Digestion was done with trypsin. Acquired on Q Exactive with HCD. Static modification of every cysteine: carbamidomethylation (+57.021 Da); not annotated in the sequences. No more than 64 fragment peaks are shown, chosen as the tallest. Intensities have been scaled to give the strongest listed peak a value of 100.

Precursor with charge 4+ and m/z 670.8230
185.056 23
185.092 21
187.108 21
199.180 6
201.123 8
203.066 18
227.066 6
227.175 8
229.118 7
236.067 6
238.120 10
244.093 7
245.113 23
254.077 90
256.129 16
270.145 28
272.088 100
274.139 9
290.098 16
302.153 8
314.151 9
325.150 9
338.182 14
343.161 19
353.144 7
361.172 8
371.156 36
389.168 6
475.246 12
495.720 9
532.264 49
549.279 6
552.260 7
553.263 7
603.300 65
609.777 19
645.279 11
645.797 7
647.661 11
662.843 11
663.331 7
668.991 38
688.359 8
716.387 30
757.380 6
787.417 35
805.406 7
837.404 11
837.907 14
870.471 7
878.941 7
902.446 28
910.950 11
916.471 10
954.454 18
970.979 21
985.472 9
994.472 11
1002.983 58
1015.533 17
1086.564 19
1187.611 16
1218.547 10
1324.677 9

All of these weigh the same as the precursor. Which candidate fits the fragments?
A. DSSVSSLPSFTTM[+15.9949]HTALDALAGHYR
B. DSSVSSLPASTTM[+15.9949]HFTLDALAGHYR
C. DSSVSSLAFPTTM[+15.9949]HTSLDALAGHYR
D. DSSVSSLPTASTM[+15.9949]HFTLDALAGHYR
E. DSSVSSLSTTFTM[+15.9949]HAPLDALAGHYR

A - DSSVSSLPSFTTM[+15.9949]HTALDALAGHYR.

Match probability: 0.99
Ions assigned: 272.088 is b3-H2O; 603.300 is y5; 1002.983 is y18(2+); 532.264 is y4; 668.991 is y18(3+); 371.156 is b4-H2O; 787.417 is y7; 716.387 is y6; 902.446 is y8; 185.056 is b2-H2O; 970.979 is y18-CH4SO(2+); 187.108 is SV internal; 185.092 is PS internal; 1086.564 is y10; 203.066 is b2; 954.454 is y17(2+); 1015.533 is y9; 290.098 is b3; 1187.611 is y11; 256.129 is SSV-H2O internal; 338.182 is y2; 837.907 is y15(2+) M+1; 475.246 is y3; 837.404 is y15(2+); 994.472 is y18-NH3(2+); 662.843 is y12(2+); 910.950 is y16(2+); 238.120 is y3(2+); 274.139 is SSV internal; 1324.677 is y12; 361.172 is a4; 302.153 is y5(2+); 201.123 is SL internal; 878.941 is y16-CH4SO(2+); 805.406 is y15-CH4SO(2+); 229.118 is LD internal; 389.168 is b4